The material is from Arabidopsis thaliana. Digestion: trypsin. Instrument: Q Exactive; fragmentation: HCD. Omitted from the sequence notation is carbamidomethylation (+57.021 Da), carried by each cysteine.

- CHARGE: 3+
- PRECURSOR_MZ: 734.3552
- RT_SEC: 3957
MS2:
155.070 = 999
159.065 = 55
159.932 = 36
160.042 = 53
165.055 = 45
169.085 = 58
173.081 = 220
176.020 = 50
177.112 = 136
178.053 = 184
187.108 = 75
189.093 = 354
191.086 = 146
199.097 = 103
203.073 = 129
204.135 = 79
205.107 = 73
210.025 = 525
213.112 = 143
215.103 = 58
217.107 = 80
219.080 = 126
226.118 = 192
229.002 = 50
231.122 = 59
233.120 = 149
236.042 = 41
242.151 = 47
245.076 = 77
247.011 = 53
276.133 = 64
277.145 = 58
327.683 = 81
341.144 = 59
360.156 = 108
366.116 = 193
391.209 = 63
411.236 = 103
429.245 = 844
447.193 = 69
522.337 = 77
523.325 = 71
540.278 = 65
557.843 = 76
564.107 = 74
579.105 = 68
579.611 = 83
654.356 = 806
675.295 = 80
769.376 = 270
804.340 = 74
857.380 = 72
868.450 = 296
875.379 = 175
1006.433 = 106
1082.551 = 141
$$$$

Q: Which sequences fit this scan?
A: SMVDELEAMLDVVDPQPQGK
Probability correct: 0.99

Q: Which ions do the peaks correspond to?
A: y2-NH3 (187.108), a2 (191.086), y2 (204.135), internal VD (215.103), b2 (219.080), internal PQ (226.118), internal DE (245.076), y6++ (327.683), internal DPQ (341.144), internal MLD (360.156), y4-H2O (411.236), y4 (429.245), y5-NH3 (540.278), y6 (654.356), b6 (675.295), y7 (769.376), b7 (804.340), b8-H2O (857.380), y8 (868.450), b8 (875.379), b9 (1006.433), y10 (1082.551)